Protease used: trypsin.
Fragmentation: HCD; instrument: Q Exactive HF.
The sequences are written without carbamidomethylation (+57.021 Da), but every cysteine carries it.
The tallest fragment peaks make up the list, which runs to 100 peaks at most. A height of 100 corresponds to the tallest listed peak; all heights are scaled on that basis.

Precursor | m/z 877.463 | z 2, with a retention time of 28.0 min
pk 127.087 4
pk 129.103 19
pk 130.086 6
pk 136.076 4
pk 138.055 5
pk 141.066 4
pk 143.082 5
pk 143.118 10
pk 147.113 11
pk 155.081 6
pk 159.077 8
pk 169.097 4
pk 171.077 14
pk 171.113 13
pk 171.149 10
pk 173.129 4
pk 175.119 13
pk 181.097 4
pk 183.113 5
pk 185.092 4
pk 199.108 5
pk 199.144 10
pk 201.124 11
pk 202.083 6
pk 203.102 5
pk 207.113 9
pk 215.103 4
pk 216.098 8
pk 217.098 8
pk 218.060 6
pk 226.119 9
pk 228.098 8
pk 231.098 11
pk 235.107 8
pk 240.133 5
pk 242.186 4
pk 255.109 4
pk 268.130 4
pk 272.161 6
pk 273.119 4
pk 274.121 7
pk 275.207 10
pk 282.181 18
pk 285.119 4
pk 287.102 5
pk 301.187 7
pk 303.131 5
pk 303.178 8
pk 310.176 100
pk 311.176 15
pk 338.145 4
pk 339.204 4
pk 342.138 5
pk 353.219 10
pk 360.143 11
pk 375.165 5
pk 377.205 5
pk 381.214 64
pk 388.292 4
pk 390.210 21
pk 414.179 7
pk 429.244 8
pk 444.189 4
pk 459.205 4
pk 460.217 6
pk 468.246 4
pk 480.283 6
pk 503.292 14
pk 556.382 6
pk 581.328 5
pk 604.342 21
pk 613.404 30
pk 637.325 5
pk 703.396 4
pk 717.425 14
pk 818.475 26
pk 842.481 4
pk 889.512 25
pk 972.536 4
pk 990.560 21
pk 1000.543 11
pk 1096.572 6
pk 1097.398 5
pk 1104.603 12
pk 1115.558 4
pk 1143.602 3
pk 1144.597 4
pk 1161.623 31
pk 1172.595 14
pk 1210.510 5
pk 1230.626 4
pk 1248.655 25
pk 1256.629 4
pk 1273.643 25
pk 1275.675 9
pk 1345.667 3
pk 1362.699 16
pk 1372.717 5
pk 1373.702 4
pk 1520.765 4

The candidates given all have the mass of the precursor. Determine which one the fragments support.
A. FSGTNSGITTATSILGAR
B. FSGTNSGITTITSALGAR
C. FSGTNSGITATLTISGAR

Choose C, FSGTNSGITATLTISGAR. Number of matched b and y ions: 6 for A, 5 for B and 10 for C.

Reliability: 99%
Annotation:
175.119  y1
303.178  y3
390.210  y4
503.292  y5
604.342  y6
717.425  y7
818.475  y8
889.512  y9
990.560  y10
235.107  b2
217.098  b2-H2O
274.121  b3-H2O
375.165  b4-H2O
207.113  a2
216.098  internal-SGA
255.109  internal-GTN-H2O
272.161  internal-GIT
273.119  internal-GTN
285.119  internal-TNS-H2O
303.131  internal-TNS